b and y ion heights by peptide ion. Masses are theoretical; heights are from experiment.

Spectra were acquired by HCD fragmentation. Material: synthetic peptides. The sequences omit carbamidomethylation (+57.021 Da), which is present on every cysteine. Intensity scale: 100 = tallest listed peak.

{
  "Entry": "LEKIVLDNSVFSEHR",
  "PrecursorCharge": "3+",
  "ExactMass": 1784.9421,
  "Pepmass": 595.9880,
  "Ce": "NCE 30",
  "x": [156.593,175.119,243.134,264.630,312.178,338.164,371.229,387.698,406.250,431.214,441.220,463.271,484.313,488.236,506.787,528.253,545.749,583.381,602.291,651.826,675.321,696.465,708.367,772.415,774.389,811.492,836.936,861.421,925.535,975.464,1012.567,1090.491,1111.636,1203.575,1302.644],
  "relInt": [1,16,9,3,10,15,5,4,2,3,8,4,9,3,6,39,3,7,7,10,100,4,6,13,17,5,2,8,3,3,9,5,2,4,1],
  "assignment": ["y2 2+","y1","b2","y4 2+","y2","y5 2+","b3","y6 2+","b7 2+","y7 2+","y3","b8 2+","b4","y8 2+","b9 2+","y4","y9 2+","b5","y10 2+","y11 2+","y5","b6","y12 2+","y13 2+","y6","b7","y14 2+","y7","b8","y8","b9","y9","b10","y10","y11"]
}

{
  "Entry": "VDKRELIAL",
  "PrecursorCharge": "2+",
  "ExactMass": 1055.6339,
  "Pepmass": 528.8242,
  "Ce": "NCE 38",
  "x": [132.102,203.139,215.103,314.674,343.198,371.216,421.777,427.758,463.277,628.341,714.451,741.425,842.546,854.509,925.547,957.573],
  "relInt": [100,97,15,8,11,30,10,9,5,34,20,99,20,63,29,31],
  "assignment": ["y1","y2","b2","b5 2+","b3","b6 2+","y7 2+","b7 2+","b8 2+","b5","y6","b6","y7","b7","b8","y8"]
}

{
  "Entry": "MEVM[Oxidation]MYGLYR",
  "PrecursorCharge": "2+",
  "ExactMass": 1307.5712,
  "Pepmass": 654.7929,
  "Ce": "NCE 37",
  "x": [175.119,261.090,338.182,360.159,451.266,507.194,508.288,671.351,802.392,949.427,1048.495,1177.538],
  "relInt": [40,98,17,22,7,7,61,70,100,20,9,4],
  "assignment": ["y1","b2","y2","b3","y3","b4","y4","y5","y6","y7","y8","y9"]
}

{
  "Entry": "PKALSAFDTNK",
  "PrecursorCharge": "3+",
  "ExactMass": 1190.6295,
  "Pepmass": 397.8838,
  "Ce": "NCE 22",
  "x": [131.081,147.113,205.642,226.155,239.119,249.158,261.156,284.676,297.192,312.653,348.172,358.211,362.203,391.688,410.276,415.724,466.248,477.230,497.308,523.269,547.796,568.345,624.299,695.336,715.414,782.368,830.441,895.452],
  "relInt": [2,4,1,10,3,2,7,12,4,49,5,5,30,2,5,13,1,100,7,1,5,36,71,11,3,3,1,1],
  "assignment": ["y2 2+","y1","b4 2+","b2","y4 2+","b5 2+","y2","b6 2+","b3","y5 2+","y6 2+","b7 2+","y3","y7 2+","b4","b8 2+","b9 2+","y4","b5","b10 2+","y10 2+","b6","y5","y6","b7","y7","b8","y8"]
}

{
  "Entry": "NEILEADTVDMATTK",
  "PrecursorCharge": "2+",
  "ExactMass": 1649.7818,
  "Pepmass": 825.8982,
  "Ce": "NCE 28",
  "x": [147.113,244.093,349.208,357.177,420.245,470.261,551.286,599.304,666.313,765.381,866.429,981.456,1052.493,1181.535,1294.620,1407.704],
  "relInt": [6,100,4,82,5,7,6,22,20,6,14,28,56,62,66,18],
  "assignment": ["y1","b2","y3","b3","y4","b4","y5","b5","y6","y7","y8","y9","y10","y11","y12","y13"]
}

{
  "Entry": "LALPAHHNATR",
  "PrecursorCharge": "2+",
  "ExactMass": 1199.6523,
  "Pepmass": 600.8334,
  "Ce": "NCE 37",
  "x": [175.119,185.128,299.656,368.186,403.704,452.231,461.247,598.306,735.365,806.402,903.454,1016.538],
  "relInt": [45,50,8,51,8,75,18,58,30,16,100,4],
  "assignment": ["y1","b2","y5 2+","y6 2+","y7 2+","y8 2+","y4","y5","y6","y7","y8","y9"]
}